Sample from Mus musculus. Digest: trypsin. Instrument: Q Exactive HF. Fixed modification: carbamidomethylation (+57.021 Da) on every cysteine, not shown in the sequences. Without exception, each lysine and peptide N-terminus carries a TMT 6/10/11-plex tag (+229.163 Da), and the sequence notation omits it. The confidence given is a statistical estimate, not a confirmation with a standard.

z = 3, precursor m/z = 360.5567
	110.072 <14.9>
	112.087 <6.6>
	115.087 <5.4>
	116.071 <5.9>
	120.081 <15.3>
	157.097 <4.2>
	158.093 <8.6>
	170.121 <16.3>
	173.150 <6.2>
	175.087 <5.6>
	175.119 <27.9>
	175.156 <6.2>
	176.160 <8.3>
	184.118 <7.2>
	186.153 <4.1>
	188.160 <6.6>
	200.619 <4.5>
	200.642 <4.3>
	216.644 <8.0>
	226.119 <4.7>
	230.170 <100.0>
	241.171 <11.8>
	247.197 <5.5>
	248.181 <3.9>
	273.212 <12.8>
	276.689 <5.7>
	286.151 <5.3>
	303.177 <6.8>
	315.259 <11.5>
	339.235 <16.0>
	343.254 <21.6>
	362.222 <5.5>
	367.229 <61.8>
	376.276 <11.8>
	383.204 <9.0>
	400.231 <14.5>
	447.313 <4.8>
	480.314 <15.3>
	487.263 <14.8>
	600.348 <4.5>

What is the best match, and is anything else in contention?
HLLSPQR
ID confidence: near certain
Next best: n/a

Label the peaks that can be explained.
175.119  y1 +R
303.177  y2 +Q
400.231  y3 +P
200.619  y3²⁺
487.263  y4 +S
600.348  y5 +L
367.229  b1 +H
184.118  b1²⁺
480.314  b2 +L
158.093  y1-NH3
286.151  y2-NH3
383.204  y3-NH3
339.235  a1
226.119  int. PQ
110.072  H immonium
112.087  R-NH3 immonium
230.170  whole tag

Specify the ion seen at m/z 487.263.
That peak, m/z 487.263, is y4: the last 4 residues (SPQR), charge 1+.